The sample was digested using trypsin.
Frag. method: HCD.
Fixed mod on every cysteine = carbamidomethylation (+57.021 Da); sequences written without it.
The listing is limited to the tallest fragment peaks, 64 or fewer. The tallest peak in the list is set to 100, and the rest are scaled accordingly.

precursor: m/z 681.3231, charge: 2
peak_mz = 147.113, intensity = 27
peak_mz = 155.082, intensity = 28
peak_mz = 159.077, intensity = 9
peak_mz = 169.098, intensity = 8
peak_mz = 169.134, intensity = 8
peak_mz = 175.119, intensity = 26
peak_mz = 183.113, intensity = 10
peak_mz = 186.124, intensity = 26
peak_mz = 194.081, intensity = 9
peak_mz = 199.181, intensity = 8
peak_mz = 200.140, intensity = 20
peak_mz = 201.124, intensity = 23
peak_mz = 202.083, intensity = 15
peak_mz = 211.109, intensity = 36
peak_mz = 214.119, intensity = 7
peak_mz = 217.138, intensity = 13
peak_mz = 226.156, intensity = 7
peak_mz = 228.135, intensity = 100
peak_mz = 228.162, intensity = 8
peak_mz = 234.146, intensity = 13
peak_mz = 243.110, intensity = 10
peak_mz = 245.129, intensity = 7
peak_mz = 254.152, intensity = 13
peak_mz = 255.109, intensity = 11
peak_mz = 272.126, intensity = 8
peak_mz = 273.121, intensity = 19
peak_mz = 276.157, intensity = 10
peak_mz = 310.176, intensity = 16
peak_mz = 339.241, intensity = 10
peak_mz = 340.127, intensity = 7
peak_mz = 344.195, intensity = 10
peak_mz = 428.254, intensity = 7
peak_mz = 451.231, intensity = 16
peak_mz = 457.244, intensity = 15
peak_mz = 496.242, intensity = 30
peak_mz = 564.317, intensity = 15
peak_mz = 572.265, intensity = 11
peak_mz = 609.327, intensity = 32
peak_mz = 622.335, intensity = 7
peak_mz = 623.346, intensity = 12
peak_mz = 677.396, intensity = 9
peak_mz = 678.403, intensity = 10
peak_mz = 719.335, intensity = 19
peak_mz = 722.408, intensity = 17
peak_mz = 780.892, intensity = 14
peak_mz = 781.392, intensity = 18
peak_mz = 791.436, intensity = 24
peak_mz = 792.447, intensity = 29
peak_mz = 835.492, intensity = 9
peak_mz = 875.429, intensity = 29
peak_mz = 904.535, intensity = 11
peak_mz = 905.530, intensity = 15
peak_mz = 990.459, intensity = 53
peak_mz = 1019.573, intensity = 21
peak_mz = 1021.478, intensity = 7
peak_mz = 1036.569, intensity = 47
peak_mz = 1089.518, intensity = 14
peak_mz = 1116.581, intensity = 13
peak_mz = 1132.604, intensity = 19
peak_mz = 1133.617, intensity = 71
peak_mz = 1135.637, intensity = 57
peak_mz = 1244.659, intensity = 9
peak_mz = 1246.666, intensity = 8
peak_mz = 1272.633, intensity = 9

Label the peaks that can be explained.
147.113 is y_1, 159.077 is b_2, 245.129 is a_3, 255.109 is b_3-18, 273.121 is b_3, 310.176 is y_2, 457.244 is y_3, 572.265 is y_4, 719.335 is y_5, 875.429 is y_7, 990.459 is y_8, 1089.518 is y_9

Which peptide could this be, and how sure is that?
ASNVDGVFDFYK
Match confidence: 99%
Other candidates: none